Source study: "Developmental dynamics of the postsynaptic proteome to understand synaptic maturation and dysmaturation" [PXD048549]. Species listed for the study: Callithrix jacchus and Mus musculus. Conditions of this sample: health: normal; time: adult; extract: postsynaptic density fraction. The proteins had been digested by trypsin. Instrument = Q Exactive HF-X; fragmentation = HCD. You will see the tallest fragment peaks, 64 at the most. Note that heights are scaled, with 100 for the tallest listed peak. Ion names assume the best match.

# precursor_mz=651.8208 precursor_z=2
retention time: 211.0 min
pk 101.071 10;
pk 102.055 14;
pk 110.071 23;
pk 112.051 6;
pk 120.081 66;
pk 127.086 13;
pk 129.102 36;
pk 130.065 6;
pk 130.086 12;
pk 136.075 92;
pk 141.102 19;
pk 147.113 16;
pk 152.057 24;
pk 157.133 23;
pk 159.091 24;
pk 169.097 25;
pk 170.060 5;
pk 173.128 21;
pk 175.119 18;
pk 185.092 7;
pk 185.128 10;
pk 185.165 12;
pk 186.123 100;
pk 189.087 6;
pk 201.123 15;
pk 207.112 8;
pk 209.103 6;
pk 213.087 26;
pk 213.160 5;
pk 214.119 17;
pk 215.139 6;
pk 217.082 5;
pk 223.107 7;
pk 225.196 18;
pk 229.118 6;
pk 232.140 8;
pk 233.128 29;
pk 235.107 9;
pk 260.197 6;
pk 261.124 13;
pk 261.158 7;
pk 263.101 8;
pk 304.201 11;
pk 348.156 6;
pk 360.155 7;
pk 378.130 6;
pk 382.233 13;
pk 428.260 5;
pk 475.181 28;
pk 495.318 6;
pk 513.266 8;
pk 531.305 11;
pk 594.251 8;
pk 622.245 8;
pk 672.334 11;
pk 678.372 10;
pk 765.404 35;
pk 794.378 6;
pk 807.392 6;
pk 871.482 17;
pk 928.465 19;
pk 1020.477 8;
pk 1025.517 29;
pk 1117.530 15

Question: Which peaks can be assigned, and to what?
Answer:
immonium F 120.081
immonium Y 136.075
immonium W 159.091
y1+ 175.119
y2+ 232.140
int PYS 348.156
y8++ 513.266
y4+ 531.305
y5+ 678.372
y6+ 765.404
y7+ 928.465
y8+ 1025.517

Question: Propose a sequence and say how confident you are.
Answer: GGYPYSFWIGR 99%

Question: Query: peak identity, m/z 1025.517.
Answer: You are looking at y8+ at m/z 1025.517, which corresponds to the last 8 residues (PYSFWIGR), charge 1+.

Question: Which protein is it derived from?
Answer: Contactin-associated protein 1 (Cntnap1, O54991, Mus musculus), residues 688 to 698; it is shared, with other genes numbering 1.